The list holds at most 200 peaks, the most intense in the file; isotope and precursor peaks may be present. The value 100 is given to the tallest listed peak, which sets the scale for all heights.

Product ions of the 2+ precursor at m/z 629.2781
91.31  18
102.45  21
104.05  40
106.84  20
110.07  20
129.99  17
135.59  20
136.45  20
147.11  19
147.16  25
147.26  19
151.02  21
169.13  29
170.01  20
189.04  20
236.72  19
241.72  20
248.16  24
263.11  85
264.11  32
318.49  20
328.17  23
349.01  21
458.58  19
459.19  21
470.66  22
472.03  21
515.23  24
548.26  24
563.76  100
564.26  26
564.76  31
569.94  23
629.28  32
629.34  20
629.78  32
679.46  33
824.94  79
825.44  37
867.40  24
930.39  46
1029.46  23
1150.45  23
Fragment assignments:
m/z 147.11: y_1 +K
m/z 248.16: y_2 +T
m/z 930.39: y_8
m/z 1029.46: y_9 +V
m/z 515.23: y_9 2+
m/z 563.76: y_10 2+ +P
m/z 328.17: b_3 +MPV
m/z 629.28: p 2+
m/z 459.19: int(PVM(+15.99)D)
m/z 104.05: imm M
m/z 564.26: y_10 2+ isotope
m/z 564.76: y_10 2+ 2nd isotope
m/z 629.78: p 2+ isotope
Interpretation: MPVM(+15.99)DGYEATK, very strong
Elemental formula: C53H84N12O19S2 | Explained intensity: 36% | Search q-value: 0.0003 | Species: Synechocystis sp. | Observed mass: 1256.542 Da | Residues the ladder does not order: M4-A9

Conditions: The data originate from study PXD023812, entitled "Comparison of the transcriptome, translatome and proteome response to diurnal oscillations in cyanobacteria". The sample was obtained from Synechocystis sp. PCC 6803 substr. GT-I. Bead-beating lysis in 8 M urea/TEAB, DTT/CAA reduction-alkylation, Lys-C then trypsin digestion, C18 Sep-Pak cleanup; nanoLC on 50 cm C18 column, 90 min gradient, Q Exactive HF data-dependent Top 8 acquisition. Sample conditions: strain: PCC 6803 substrain GT-I; material: cells; medium: BG-11; setting: turbidostat photobioreactor, artificial day-night light regime, 7% CO2. Protease for the digest: trypsin. For these measurements the instrument was Q Exactive HF and fragmentation was done by HCD.